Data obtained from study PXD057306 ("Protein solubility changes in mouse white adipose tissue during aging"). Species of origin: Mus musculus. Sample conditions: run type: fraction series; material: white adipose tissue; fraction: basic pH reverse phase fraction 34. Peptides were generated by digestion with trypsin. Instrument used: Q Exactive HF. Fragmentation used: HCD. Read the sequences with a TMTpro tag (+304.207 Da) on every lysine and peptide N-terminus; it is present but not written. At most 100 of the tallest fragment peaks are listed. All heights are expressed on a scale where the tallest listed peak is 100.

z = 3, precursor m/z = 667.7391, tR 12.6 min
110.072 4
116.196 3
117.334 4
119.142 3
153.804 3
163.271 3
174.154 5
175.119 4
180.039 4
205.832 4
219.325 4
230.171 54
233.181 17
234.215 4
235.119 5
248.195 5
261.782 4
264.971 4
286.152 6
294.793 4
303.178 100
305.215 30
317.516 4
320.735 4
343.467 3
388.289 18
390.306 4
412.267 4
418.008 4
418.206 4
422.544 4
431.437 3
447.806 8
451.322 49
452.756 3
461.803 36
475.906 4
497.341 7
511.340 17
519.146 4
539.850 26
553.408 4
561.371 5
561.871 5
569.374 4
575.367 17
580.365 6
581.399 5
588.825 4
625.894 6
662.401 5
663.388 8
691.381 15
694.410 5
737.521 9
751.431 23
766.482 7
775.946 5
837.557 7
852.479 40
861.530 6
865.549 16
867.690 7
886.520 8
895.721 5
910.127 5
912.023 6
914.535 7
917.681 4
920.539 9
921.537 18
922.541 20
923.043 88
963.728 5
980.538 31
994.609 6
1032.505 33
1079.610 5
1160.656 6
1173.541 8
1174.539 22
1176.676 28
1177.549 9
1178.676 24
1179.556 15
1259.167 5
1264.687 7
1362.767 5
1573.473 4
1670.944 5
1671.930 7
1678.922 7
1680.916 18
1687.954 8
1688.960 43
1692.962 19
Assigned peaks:
305.215: whole tag
451.322: y1
461.803: b3 2+
511.340: b4 2+
539.850: b5 2+
575.367: b6 2+
580.365: y2
625.894: b7 2+
694.410: y3
737.521: b1
751.431: y4
775.946: b10 2+
852.479: y5
980.538: y7
1079.610: y8
1264.687: y10
Suggested sequence: KGQVGATGNEK
Posterior probability: 99%
Error: +5.9 ppm
Intensity explained: 27%
Cleavages seen: 9 of 10
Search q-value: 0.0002
From protein: Myosin light chain kinase, smooth muscle (Mylk, Q6PDN3)
Organism: Mus musculus
Neutral mass: 2000.195 Da
Order not shown by the fragments: G2-Q3